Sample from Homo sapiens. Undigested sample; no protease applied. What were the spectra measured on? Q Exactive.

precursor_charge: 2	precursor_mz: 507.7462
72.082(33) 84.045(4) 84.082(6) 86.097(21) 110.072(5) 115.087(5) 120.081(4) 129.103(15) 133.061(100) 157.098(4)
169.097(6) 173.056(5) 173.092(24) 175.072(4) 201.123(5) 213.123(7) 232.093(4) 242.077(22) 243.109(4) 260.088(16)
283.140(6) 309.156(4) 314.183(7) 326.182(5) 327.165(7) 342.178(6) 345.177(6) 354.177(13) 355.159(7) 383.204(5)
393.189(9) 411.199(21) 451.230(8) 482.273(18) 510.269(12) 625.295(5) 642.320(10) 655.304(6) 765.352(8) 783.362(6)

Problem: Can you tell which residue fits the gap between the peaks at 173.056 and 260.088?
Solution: A residue mass of 87.032, that of serine (S), matches the observed gap of 87.032.

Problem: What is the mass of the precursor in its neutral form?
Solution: Neutral mass: 1013.478 Da; formula: (m/z − 1.00728) × 2.

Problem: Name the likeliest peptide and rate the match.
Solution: DGSLPAGGAGVN
Match probability: 99%
Competing matches: none found

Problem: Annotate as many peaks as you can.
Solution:
- y1, 133.061
- y8, 642.320
- b2, 173.056
- b3, 260.088
- b8, 655.304
- b10, 783.362
- y4-H2O, 342.178
- y8-NH3, 625.295
- b3-H2O, 242.077
- b4-H2O, 355.159
- b10-H2O, 765.352
- a3, 232.093
- GV-CO internal, 129.103
- GV internal, 157.098
- PA internal, 169.097
- SL internal, 201.123
- GGAG internal, 243.109
- PAGG internal, 283.140
- PAGGA internal, 354.177
- PAGGAG internal, 411.199
- imm. V, 72.082
- imm. L/I, 86.097

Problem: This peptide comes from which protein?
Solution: Amelotin (AMTN, Q6UX39), residues 150 to 161.

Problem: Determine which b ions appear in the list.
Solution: b2, b3, b8 and b10.

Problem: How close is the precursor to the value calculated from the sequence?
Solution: Referenced to the computed m/z of 507.7462, the error is +0.1 ppm.